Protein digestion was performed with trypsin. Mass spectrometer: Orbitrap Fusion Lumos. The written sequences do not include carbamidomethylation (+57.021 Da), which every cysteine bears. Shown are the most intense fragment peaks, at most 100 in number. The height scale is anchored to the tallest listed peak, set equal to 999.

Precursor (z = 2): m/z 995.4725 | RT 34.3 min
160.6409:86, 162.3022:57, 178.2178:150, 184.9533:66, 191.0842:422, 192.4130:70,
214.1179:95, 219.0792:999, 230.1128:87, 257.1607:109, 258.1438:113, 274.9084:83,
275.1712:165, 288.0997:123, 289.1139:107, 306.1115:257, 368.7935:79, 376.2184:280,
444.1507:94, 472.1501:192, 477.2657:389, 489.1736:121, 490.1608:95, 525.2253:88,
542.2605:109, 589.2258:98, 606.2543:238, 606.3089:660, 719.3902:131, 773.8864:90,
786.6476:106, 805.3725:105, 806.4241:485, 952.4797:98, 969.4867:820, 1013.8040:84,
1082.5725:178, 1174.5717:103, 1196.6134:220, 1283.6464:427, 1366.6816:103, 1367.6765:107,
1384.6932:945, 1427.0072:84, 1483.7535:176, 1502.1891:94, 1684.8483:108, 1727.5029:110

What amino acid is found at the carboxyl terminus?
K, lysine.

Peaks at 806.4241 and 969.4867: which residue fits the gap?
The difference is 163.0626, which corresponds to tyrosine (Y), residue mass 163.0633.

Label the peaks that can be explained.
a2 (191.0842), internal-NV (214.1179), b2 (219.0792), internal-TQ (230.1128), y2-H2O (257.1607), y2-NH3 (258.1438), y2 (275.1712), b3-H2O (288.0997), internal-SSN (289.1139), b3 (306.1115), y3 (376.2184), y4 (477.2657), b5-H2O (489.1736), b5-NH3 (490.1608), b6-NH3 (589.2258), b6 (606.2543), y5 (606.3089), y6 (719.3902), y7 (806.4241), y8 (969.4867), y9 (1082.5725), y10 (1196.6134), y11 (1283.6464), y12-H2O (1366.6816), y12-NH3 (1367.6765), y12 (1384.6932), y13 (1483.7535), y15 (1684.8483)

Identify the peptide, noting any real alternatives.
M(+15.99)ASSNVTSNIYSIETTQK
Reliability: high, 99%

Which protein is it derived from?
Permease YjgP/YjgQ family protein (Fjoh_2110, A5FI33), residues 336 to 353.

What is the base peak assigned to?
The identity of the m/z 219.0792 peak is b2: the first 2 residues (MA), charge 1+.

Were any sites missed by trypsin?
There are none.

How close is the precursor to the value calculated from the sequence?
The expected m/z is 995.4753, making the error -2.8 ppm.